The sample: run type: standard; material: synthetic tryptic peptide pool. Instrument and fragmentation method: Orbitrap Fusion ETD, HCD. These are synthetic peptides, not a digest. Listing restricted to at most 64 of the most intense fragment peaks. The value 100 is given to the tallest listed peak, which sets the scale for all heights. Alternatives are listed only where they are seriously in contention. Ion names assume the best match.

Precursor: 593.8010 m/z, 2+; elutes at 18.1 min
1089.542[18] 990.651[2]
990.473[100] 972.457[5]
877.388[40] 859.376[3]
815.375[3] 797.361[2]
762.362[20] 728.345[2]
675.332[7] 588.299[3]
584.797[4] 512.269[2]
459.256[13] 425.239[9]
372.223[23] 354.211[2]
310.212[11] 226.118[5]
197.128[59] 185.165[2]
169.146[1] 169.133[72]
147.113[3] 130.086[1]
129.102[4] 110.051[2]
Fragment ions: 147.113 -> y1; 372.223 -> y3; 459.256 -> y4; 588.299 -> y5; 675.332 -> y6; 762.362 -> y7; 877.388 -> y8; 990.473 -> y9; 1089.542 -> y10; 197.128 -> b2; 310.212 -> b3; 425.239 -> b4; 512.269 -> b5; 728.345 -> b7; 815.375 -> b8; 129.102 -> y1-H2O; 130.086 -> y1-NH3; 354.211 -> y3-H2O; 859.376 -> y8-H2O; 972.457 -> y9-H2O; 797.361 -> b8-H2O; 169.133 -> a2; 584.797 -> prec-H2O++; 226.118 -> internal PQ
Peptide: PVLDSSESPQK
Certainty: 0.99
Modifications: none
Molecular formula: C50H83N13O20
Calculated monoisotopic mass: 1185.5877 Da
Error: -0.2 ppm
Matched intensity: 98%
Cleavages seen: 9 of 10
Neutral mass: 1185.587 Da
Termini: one end was not made by the enzyme
Residues the ladder does not order: P9-Q10